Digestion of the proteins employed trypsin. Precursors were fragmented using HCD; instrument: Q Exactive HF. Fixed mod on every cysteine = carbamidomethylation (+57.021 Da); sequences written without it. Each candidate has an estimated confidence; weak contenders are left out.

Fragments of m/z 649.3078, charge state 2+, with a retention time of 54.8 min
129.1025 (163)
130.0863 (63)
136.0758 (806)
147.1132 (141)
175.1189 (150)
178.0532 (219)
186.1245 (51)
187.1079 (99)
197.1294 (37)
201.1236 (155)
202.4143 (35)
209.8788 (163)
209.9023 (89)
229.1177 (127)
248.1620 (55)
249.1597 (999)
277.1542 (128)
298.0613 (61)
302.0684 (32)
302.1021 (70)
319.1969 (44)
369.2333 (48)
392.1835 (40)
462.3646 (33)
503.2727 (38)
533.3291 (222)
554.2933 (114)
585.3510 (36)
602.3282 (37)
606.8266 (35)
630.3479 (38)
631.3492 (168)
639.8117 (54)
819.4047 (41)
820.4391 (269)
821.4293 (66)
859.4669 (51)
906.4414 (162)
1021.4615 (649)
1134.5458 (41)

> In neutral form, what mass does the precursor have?
From (m/z − 1.00728) × 2 we get 1296.601 Da.

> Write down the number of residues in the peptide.
11 residues in total.

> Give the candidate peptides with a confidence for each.
  YIDSANMQLDK | 0.99

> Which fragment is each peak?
[(147.1132, "y1"), (819.4047, "y7"), (906.4414, "y8"), (1021.4615, "y9"), (1134.5458, "y10"), (277.1542, "b2"), (392.1835, "b3"), (129.1025, "y1-H2O"), (130.0863, "y1-NH3"), (249.1597, "a2"), (201.1236, "int. ID-CO"), (229.1177, "int. ID"), (136.0758, "immonium Y")]

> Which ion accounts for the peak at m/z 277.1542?
m/z 277.1542 = b2; the first 2 residues (YI), charge 1+.

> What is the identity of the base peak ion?
m/z 249.1597 represents a2, namely the first 2 residues (YI), charge 1+, minus CO.

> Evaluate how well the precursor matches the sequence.
Against the calculated m/z of 649.3083, the error is -0.7 ppm.